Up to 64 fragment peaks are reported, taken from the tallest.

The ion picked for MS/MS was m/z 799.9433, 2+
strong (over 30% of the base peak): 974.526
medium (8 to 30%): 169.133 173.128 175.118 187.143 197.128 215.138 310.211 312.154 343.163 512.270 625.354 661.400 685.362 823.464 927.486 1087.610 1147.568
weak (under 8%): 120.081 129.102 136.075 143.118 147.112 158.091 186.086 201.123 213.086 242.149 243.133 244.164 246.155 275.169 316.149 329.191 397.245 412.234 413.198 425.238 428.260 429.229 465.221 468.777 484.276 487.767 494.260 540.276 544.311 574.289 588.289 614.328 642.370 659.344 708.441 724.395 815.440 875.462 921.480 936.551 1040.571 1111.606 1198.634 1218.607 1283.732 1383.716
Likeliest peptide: SLDPVIPTDPLIYR, 0.99
Elemental formula: C74H119N17O22
Theoretical neutral mass: 1597.8716 Da
Precursor error: +0.3 ppm
Matched intensity: 60%
Bonds covered: 7 of 13
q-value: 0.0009
Specificity: one end was not made by the enzyme
Residues the ladder does not order: S1-L2, P7-D9, P10-Y13
Assignments:
mz,ion
136.075,imm. Y
158.091,y1-NH3
169.133,int. PV-CO
173.128,a2
175.118,y1
197.128,int. PV
201.123,b2
213.086,int. DP
310.211,int. PVI
312.154,int. DPV
316.149,b3
413.198,b4
425.238,int. LDPV
484.276,a5
487.767,y8++
494.260,b5-H2O
512.270,b5
544.311,y9++
625.354,b6
642.370,y11++
661.400,y5
974.526,y8
1087.610,y9
1283.732,y11

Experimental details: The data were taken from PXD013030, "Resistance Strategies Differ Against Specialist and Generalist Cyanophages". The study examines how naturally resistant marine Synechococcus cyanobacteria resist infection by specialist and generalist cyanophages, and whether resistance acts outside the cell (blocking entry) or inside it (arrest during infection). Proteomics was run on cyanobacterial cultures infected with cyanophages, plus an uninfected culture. Enzyme used for proteolysis: trypsin. Acquisition details: instrument Q Exactive, fragmentation HCD.